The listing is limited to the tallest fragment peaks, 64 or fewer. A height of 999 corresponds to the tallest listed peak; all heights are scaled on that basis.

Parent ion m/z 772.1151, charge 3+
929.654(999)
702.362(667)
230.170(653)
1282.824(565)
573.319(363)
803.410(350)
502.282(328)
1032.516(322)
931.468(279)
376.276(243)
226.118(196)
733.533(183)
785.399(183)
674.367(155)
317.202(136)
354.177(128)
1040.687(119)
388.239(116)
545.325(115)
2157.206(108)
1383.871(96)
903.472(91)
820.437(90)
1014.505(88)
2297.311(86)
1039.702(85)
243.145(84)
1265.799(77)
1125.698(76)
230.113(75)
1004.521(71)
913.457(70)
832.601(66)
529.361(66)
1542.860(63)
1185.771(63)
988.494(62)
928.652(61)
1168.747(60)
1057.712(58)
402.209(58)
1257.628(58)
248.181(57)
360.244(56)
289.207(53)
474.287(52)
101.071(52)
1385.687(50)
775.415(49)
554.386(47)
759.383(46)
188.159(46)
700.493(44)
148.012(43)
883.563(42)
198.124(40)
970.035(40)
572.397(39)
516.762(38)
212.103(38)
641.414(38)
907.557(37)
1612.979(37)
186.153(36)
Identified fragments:
  929.654 y4
  702.362 b5
  230.170 cleaved tag
  1282.824 y7
  573.319 b4
  803.410 b6
  502.282 b3
  1032.516 b8
  931.468 b7
  376.276 y1
  226.118 PQ internal
  733.533 y2
  785.399 b6-18
  674.367 a5
  317.202 b1
  354.177 PQQ internal
  1040.687 y5-17
  388.239 b2
  545.325 a4
  1383.871 y8
  903.472 a7
  1014.505 b8-18
  1265.799 y7-17
  230.113 TQ internal
  1004.521 a8
  913.457 b7-18
  832.601 y3
  529.361 y5^2
  1185.771 y6
  1168.747 y6-17
  1057.712 y5
  1257.628 b10
  360.244 a2
  289.207 a1
  474.287 a3
  101.071 Q immonium
  1385.687 b11
  775.415 a6
  554.386 PVK[TMT6plex] internal
  198.124 PQ-28 internal
  970.035 b14^2
  212.103 TQ-18 internal
  907.557 PQQPVK[TMT6plex] internal
  1612.979 y10
Peptide: [TMT6plex]-SANAETQTPQQPVK[TMT6plex]K[TMT6plex]
Confidence in the match: 0.99
Competing matches: none close
PTMs: a TMT 6/10/11-plex tag on the N-terminus, a TMT 6/10/11-plex tag on K14 and a TMT 6/10/11-plex tag on K15; Elemental formula: C92[13C]12H175N24[15N]3O31; Calculated monoisotopic mass: 2313.3261 Da; Precursor error: -1.1 ppm; Share of listed intensity explained: 86%; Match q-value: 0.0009; Specificity: one end was not made by the enzyme

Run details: The digesting enzyme was trypsin. The measurements were made on Orbitrap Fusion Lumos.